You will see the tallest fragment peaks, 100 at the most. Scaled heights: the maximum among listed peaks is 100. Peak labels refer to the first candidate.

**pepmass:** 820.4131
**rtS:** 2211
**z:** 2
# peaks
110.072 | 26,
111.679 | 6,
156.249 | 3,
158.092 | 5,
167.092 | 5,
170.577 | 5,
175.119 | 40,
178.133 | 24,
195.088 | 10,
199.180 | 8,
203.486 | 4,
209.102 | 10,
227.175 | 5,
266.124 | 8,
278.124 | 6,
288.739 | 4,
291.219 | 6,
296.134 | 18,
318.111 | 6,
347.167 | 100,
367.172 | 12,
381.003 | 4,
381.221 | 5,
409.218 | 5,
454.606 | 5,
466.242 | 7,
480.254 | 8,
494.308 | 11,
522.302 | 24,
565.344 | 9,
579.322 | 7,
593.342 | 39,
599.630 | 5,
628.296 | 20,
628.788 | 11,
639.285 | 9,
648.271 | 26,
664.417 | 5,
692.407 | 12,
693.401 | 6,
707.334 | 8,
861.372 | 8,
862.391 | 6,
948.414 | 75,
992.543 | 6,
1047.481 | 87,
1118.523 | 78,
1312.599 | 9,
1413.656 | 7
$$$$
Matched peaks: 110.072 is imm. H | 158.092 is y1-NH3 | 167.092 is int GH-CO | 175.119 is y1 | 195.088 is int GH | 199.180 is a2 | 209.102 is int HA | 227.175 is b2 | 266.124 is int GHA | 278.124 is int TGH-H2O | 296.134 is int TGH | 347.167 is y3 | 367.172 is int TGHA | 381.221 is b8-H2O^2 | 409.218 is int LTGH | 494.308 is a5 | 522.302 is b5 | 565.344 is a6 | 593.342 is b6 | 628.296 is y11^2 | 648.271 is y5 | 664.417 is a7 | 692.407 is b7 | 707.334 is y13^2 | 861.372 is y7 | 948.414 is y8 | 992.543 is b10 | 1047.481 is y9 | 1118.523 is y10 | 1312.599 is y12 | 1413.656 is y13
Call: LLTGHAVSNVWDGDR - very high
Mods: none | Chemical formula: C71H110N22O23 | Bond coverage: 10 of 14 | Organism: Homo sapiens | Order not fixed by the main ion series: N9-V10, W11-D12, G13-D14

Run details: Sample from Homo sapiens. Fragmentation was done with HCD.